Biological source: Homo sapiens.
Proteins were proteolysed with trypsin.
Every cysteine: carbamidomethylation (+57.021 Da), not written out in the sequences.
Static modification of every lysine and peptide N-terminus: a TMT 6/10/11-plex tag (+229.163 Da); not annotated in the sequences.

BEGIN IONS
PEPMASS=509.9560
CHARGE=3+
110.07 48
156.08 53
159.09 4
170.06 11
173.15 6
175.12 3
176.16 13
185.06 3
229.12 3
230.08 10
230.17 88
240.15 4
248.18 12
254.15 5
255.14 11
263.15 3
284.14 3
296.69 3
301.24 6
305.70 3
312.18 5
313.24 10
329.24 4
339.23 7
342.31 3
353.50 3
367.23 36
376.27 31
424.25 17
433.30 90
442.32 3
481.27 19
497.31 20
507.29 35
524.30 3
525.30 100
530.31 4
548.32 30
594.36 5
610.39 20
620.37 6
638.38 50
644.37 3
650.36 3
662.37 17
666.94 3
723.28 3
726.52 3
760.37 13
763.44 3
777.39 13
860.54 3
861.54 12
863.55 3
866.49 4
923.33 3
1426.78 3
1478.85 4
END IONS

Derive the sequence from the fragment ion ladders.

The precursor, m/z 509.9560 with charge state 3+, has neutral mass 1526.846 Da.

y ions: C-terminus first, starting mass water plus a proton (19.018):
y1 376.27: +357.25 = K(+229.16)
y2 433.30: +57.03 = G
y3 548.32: +115.02 = D
y4 662.37: +114.05 = N
y5 777.39: +115.02 = D
Mass difference, last y ion to MH+: 750.46 = unidentified residues

The b ladder begins at 1.007 (a proton) and is read from the N-terminus:
b1 367.23: +366.22 = H with the terminal +229.16
b2 424.25: +57.02 = G
b3 525.30: +101.05 = T
b4 638.38: +113.08 = L/I
b6 866.49: +228.11 = perhaps D + L/I, or E + V, or M + P (order unknown)

Joining the ladders at b 638.38 and y 777.39: 113.09 = L/I

Peptide: HGTLLDNDGK | calculated mass: 1526.846 Da. The steps do not tell L from I, so the letters chosen there are not shown by the ladders.

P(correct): 0.99
What each peak is: 525.30 is b3, 433.30 is y2, 230.17 is cleaved tag, 638.38 is b4, 110.07 is imm. H, 367.23 is b1, 507.29 is b3-H2O, 376.27 is y1, 548.32 is y3, 497.31 is a3, 610.39 is a4, 424.25 is b2, 662.37 is y4, 760.37 is y5-NH3, 777.39 is y5, 230.08 is internal DN, 339.23 is a1, 620.37 is b4-H2O, 254.15 is b3-H2O++, 866.49 is b6, 530.31 is y3-H2O, 263.15 is b3++, 644.37 is y4-H2O, 229.12 is internal LD